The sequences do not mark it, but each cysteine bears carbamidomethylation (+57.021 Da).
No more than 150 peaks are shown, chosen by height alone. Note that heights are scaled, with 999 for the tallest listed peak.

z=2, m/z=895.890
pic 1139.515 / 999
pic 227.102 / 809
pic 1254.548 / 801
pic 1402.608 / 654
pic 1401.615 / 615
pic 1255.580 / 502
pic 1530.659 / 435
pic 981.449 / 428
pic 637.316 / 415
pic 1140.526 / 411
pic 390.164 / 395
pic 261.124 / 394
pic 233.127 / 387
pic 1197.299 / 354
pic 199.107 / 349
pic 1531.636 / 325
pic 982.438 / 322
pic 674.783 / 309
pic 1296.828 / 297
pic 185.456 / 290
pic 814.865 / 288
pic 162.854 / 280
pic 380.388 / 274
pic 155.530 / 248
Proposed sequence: YPEFDGTTNETMMVR 0.90
Calculated monoisotopic mass: 1789.7651 Da
Explained intensity: 67%
Backbone bonds with an ion: 6 of 14
Neutral mass: 1789.765 Da
Peak identities: 199.107 = PE-28 internal, 227.102 = PE internal, 233.127 = a2, 261.124 = b2, 390.164 = b3, 637.316 = y5, 981.449 = y8, 1139.515 = y10, 1140.526 = y10 M+1, 1254.548 = y11, 1401.615 = y12, 1402.608 = y12 M+1, 1530.659 = y13

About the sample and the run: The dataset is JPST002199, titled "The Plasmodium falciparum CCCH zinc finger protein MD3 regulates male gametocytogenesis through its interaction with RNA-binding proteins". Sample details: organism: Plasmodium falciparum. Digestion: trypsin. Frag. method: HCD.